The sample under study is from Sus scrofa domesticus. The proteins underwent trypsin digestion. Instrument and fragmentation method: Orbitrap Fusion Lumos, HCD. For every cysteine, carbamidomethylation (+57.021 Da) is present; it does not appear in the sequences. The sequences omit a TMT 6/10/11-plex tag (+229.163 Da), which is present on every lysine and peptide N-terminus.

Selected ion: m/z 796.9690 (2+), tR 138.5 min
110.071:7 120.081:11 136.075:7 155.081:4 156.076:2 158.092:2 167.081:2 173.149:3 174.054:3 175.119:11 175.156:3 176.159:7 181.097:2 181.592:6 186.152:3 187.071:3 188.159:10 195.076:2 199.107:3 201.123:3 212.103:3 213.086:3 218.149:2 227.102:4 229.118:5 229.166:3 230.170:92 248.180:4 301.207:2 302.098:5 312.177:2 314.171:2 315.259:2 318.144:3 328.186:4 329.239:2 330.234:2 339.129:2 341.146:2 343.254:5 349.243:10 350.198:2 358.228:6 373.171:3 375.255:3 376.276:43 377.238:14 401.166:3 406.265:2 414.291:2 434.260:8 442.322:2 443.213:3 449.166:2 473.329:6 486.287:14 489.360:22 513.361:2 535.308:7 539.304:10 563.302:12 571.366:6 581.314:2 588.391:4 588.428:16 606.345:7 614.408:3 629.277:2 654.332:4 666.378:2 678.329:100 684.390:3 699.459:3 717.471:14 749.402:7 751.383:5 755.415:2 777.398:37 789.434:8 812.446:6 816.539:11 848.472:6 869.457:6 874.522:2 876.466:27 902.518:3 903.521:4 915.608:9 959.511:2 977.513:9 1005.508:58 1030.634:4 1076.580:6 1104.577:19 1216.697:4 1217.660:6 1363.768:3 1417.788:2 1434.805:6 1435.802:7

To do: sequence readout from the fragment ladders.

Precursor m/z 796.9690, charge 2+, neutral mass 1591.923 Da.

Starting from water plus a proton (19.018), the y series reads from the C-terminus:
y1 376.276: +357.258 = K(+229.16)
y2 489.360: +113.084 = L/I
y3 588.428: +99.068 = V
y4 717.471: +129.043 = E
y5 816.539: +99.068 = V
y6 915.608: +99.069 = V
y7 1030.634: +115.026 = D
y ion 1216.697: +186.063 = a mass that would fit W, or A + D, or E + G
Spacing between the final y ion and MH+: 376.23 = F with the terminal +229.16

Take a proton (1.007) as the start and read the b series from the N-terminus:
b1 377.238: +376.231 = F with the terminal +229.16
b2 434.260: +57.022 = G
b3 563.302: +129.042 = E
b4 678.329: +115.027 = D
b5 777.398: +99.069 = V
b6 876.466: +99.068 = V
b7 1005.508: +129.042 = E
b8 1104.577: +99.069 = V
b9 1217.660: +113.083 = L/I
Gap from the last b ion to MH+ - H2O: 357.26 = K(+229.16)

The peptide in the match is FGEDVVEVIK, at 1591.923 Da by calculation. Caveat: nothing in these steps tells L from I.

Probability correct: 0.99
Interpreted peaks: 120.08 is imm F, 187.07 is int(GE), 201.12 is int(VE-CO), 229.12 is int(VE), 230.17 is tag ion, 302.10 is int(GED), 314.17 is int(DVV), 328.19 is int(VVE), 349.24 is a1, 376.28 is y1, 377.24 is b1, 401.17 is int(GEDV), 406.27 is a2, 434.26 is b2, 443.21 is int(EDVV), 489.36 is y2, 535.31 is a3, 563.30 is b3, 588.43 is y3, 678.33 is b4, 699.46 is y4-H2O, 717.47 is y4, 749.40 is a5, 777.40 is b5, 816.54 is y5, 848.47 is a6, 876.47 is b6, 915.61 is y6, 977.51 is a7, 1005.51 is b7, 1030.63 is y7, 1076.58 is a8, 1104.58 is b8, 1216.70 is y9, 1217.66 is b9